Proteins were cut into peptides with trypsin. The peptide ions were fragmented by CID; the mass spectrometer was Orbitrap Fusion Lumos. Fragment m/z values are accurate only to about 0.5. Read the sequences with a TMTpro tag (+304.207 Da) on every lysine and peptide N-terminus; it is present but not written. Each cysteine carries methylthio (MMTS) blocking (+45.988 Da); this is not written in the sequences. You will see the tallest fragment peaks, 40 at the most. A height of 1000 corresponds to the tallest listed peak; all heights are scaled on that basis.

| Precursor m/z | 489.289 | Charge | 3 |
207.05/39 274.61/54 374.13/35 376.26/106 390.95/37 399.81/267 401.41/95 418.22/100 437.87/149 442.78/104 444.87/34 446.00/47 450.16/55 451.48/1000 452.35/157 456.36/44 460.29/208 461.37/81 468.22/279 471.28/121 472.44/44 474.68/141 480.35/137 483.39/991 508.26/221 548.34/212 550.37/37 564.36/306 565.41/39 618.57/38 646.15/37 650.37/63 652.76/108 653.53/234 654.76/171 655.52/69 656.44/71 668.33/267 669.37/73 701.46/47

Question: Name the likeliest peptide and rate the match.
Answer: CLTPHLK
Probability: 99%
Other contenders: none in contention

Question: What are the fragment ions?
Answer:
* 451.48 = y1
* 483.39 = parent-H2O(3+)
* 564.36 = y2
* 668.33 = b3
* 399.81 = y4(2+)
* 508.26 = b6(2+)
* 452.35 = y1 M+1
* 442.78 = b5-H2O(2+)
* 669.37 = b3 M+1
* 650.37 = b3-H2O
* 701.46 = y3
* 565.41 = y2 M+1

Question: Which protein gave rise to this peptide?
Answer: Protein CIP2A (CIP2A, Q8TCG1), residues 583 to 589.

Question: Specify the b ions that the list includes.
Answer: b3 and b6.